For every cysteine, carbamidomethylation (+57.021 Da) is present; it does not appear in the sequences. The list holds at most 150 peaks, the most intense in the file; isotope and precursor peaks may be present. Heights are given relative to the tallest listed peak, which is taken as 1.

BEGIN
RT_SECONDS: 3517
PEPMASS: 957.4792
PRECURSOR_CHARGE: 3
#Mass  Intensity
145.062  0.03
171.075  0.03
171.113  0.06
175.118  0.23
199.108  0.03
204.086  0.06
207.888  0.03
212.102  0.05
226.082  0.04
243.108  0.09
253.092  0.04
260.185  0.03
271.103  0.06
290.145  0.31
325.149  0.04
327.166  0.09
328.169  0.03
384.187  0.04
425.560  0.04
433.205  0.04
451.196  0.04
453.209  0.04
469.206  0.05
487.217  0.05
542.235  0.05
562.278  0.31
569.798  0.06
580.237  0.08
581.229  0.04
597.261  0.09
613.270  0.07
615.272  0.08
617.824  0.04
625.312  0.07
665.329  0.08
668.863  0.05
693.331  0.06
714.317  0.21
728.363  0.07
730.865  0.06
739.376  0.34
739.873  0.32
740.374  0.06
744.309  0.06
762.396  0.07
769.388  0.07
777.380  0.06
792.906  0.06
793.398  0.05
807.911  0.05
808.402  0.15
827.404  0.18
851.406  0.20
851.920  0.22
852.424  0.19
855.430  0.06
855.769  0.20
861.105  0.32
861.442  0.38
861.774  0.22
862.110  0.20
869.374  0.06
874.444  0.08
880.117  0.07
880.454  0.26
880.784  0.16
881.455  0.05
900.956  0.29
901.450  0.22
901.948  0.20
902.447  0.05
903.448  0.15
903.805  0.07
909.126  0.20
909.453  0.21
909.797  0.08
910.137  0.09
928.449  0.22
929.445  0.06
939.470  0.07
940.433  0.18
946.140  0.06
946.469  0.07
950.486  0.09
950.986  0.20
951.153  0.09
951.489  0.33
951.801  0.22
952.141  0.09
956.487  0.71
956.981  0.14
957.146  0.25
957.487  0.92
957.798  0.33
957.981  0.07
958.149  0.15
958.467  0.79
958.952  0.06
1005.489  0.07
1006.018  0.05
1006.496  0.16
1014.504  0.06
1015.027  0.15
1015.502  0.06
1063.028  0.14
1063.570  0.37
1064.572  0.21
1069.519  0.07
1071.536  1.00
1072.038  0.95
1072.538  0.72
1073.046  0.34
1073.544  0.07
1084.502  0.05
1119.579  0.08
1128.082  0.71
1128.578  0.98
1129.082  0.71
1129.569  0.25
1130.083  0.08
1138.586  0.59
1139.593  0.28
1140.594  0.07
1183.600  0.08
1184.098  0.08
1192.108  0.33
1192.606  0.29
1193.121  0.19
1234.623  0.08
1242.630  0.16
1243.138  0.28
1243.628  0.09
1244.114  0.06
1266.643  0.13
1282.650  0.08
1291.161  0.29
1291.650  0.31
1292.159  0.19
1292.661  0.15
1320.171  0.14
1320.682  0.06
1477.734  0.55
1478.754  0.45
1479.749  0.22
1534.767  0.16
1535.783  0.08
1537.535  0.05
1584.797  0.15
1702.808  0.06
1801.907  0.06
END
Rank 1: GSSGPTQINQVVSHPNQPLTITAHDDR as its M+1 isotope (90%)
Modified residues: none
Molecular formula: C120H193N39O43
Calculated monoisotopic mass: 2868.4114 Da
Share of listed intensity explained: 60%
Taxon: Homo sapiens
Order not shown by the fragments: G1-S2, P15-N16, P18-L19, H24-D25
Matched peaks: 145.062 = b2; 171.113 = int(PT-CO); 175.118 = y1; 199.108 = int(PT); 212.102 = int(PN); 243.108 = int(NQ); 253.092 = int(HD); 271.103 = b4-H2O; 290.145 = y2; 327.166 = int(PTQ); 328.169 = int(PTQ)+i; 384.187 = int(GPTQ); 469.206 = b6-H2O; 487.217 = b6; 542.235 = y4; 569.798 = y10^2; 597.261 = b7-H2O; 613.270 = y5; 615.272 = b7; 625.312 = y11-NH3^2; 714.317 = y6; 728.363 = b8; 730.865 = y13-NH3^2; 739.376 = y13^2; 739.873 = y13^2+i; 740.374 = y13^2+2i; 793.398 = b16-H2O^2; 807.911 = y14^2; 827.404 = y7; 851.406 = y15^2; 880.117 = y24^3; 880.454 = y24^3+i; 880.784 = y24^3+2i; 900.956 = y16^2; 901.450 = y16^2+i; 901.948 = y16^2+2i; 902.447 = y16^2+3i; 909.126 = y25^3; 909.453 = y25^3+i; 928.449 = y8; 929.445 = y8+i; 950.486 = y17^2; 950.986 = y17^2+i; 951.153 = parent-H2O^3; 951.489 = parent-H2O^3+i; 957.146 = parent^3; 957.487 = parent^3+i; 1006.018 = y18-NH3^2; 1014.504 = y18^2; 1063.028 = y19-NH3^2; 1069.519 = b11; 1071.536 = y19^2; 1072.038 = y19^2+i; 1072.538 = y19^2+2i; 1073.046 = y19^2+3i; 1119.579 = y20-NH3^2; 1128.082 = y20^2; 1128.578 = y20^2+i; 1129.082 = y20^2+2i; 1138.586 = y10; 1139.593 = y10+i; 1140.594 = y10+2i; 1183.600 = y21-NH3^2; 1184.098 = y21-NH3^2+i; 1192.108 = y21^2; 1192.606 = y21^2+i; 1242.630 = y22^2; 1243.138 = y22^2+i; 1266.643 = y11; 1282.650 = y23-NH3^2; 1291.161 = y23^2; 1477.734 = y13

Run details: Organism: Homo sapiens. Recorded for this sample: strain: NB4; material: cells; medium: RPMI-1640; method: label-free nanoLC-MS/MS, Q Exactive, Top10 HCD. Peptides were produced with trypsin as the protease. Peptide fragmentation: HCD.